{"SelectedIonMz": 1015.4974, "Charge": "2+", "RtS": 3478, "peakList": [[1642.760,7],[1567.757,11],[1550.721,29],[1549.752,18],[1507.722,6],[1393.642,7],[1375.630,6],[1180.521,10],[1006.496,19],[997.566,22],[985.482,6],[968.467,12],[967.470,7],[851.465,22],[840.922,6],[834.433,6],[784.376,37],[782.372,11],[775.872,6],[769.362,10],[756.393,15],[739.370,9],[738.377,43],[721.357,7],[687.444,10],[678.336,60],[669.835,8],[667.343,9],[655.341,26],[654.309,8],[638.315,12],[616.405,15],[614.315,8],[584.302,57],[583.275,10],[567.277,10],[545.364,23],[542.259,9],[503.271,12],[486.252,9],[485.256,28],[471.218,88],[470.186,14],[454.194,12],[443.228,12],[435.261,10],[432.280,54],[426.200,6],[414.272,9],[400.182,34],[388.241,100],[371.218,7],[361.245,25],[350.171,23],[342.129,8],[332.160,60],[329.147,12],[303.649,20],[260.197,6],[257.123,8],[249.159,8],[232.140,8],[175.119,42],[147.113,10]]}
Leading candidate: VSYIPDEQIAQGPEN(deam)GRR
Confidence in the match: probable
Modified residues: deamidation on N15; Formula: C86H136N26O31; Theoretical neutral mass: 2028.9865 Da; Error: -3.1 ppm; From protein: Insulin-like growth factor 2 mRNA-binding protein 1 (IGF2BP1, Q9NZI8); Protein positions: 151-168; Measured neutral mass: 2028.980 Da; Stretches of unproven order: V1-Y3, P5-D6, E7-I9, A10-E14, G16-R17
Annotation:
- y_1, 175.119
- y_3, 388.241
- y_4, 503.271
- y_9, 985.482
- y_12^2+, 678.336
- y_14, 1567.757
- y_14^2+, 784.376
- y_15^2+, 840.922
- b_3, 350.171
- b_15, 1642.760
- y_3-NH3, 371.218
- y_4-H2O, 485.256
- y_7-NH3, 769.362
- y_9-H2O, 967.470
- y_9-NH3, 968.467
- y_14-H2O, 1549.752
- y_14-NH3, 1550.721
- y_14-NH3^2+, 775.872
- b_3-H2O, 332.160
- precursor-H2O^2+, 1006.496
- internal-AQG, 257.123
- internal-PDE, 342.129
- internal-PDEQ, 470.186
- internal-PDEQI, 583.275
- internal-PDEQIA, 654.309

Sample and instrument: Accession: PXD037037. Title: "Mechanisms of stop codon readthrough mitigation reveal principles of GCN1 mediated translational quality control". The study's record names Caenorhabditis elegans and Homo sapiens. The digestion used trypsin. Precursors were fragmented using HCD; instrument: Q Exactive HF.